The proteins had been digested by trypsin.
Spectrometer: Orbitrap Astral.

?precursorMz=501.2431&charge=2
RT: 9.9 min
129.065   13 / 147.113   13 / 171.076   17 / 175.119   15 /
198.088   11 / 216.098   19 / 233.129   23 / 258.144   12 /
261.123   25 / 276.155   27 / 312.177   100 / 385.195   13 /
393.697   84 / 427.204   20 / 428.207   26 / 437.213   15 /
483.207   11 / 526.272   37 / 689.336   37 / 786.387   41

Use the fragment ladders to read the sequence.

The precursor ion at m/z 501.2431 carries charge 2+, so its neutral mass is 1000.472 Da.

The y series goes from the C-terminus, and its starting value is water plus a proton (19.018):
y1 175.119: +156.101 = R
y2 312.177: +137.058 = H
y3 427.204: +115.027 = D
y4 526.272: +99.068 = V
y5 689.336: +163.064 = Y
y6 786.387: +97.051 = P
Final y -> MH+: 215.09 = maybe N + T, or Q + S; order not shown

In the b series, reading runs from the N-terminus and begins at a proton (1.007):
b(n) 129.065: +128.058 = maybe Q, or A + G; order not shown
b(n) 216.098: +87.033 = S

What the steps support is (128.058 Da)SPYVDHR; they leave the rest open.

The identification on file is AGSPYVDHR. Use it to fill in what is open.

- AG: calculated 128.059, observed 128.058
Total: 1000.473 Da calculated, 1000.472 Da from the precursor.

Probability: 0.99
Peak annotations:
y2 312.177
y6^2+ 393.697
y6 786.387
y5 689.336
y4 526.272
y7-H2O^2+ 428.207
int. PY 261.123
int. PY-CO 233.129
y3 427.204
b3 216.098
y1 175.119
y7^2+ 437.213
b2 129.065
b3-H2O 198.088